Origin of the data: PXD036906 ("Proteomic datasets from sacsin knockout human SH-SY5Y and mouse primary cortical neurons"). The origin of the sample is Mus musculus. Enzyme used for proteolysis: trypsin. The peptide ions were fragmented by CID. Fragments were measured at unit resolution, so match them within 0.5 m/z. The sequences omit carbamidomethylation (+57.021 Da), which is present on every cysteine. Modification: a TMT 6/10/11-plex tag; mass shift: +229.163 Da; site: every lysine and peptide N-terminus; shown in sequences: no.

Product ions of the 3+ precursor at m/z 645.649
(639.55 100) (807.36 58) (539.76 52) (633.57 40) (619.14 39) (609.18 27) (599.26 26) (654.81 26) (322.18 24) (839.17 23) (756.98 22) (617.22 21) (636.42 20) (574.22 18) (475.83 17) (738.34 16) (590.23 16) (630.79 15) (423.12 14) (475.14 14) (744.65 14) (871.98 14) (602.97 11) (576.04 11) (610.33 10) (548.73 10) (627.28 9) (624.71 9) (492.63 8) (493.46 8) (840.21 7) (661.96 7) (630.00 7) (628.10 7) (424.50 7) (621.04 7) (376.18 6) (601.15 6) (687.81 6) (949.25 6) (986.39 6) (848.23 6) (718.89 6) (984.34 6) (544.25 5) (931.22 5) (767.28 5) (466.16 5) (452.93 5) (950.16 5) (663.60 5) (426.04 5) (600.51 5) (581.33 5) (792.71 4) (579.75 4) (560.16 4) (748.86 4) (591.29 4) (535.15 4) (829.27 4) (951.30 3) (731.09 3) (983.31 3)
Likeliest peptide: SETTAETFTEWTFR
ID confidence: almost certain, 99%
PTMs: only the fixed ones
Elemental formula: C84[13C]4H128N19[15N]O29
Share of listed intensity explained: 56%
Backbone bonds with an ion: 7 of 13
Order taken from the database: S1-E6, F13-R14
Fragment ions: y2 (322.18) | y3 (423.12) | b7(2+) (475.14) | b8-H2O(2+) (539.76) | y8(2+) (544.25) | b8(2+) (548.73) | b9-H2O(2+) (590.23) | b9(2+) (599.26) | y4 (609.18) | y4 13C (610.33) | precursor-H2O(3+) (639.55) | b10-H2O(2+) (654.81) | y5 (738.34) | b11(2+) (756.98) | b12(2+) (807.36) | y6 (839.17) | y6 13C (840.21) | b6 (848.23) | b13-H2O(2+) (871.98) | b7 (949.25) | b7 13C (950.16) | y7 (986.39)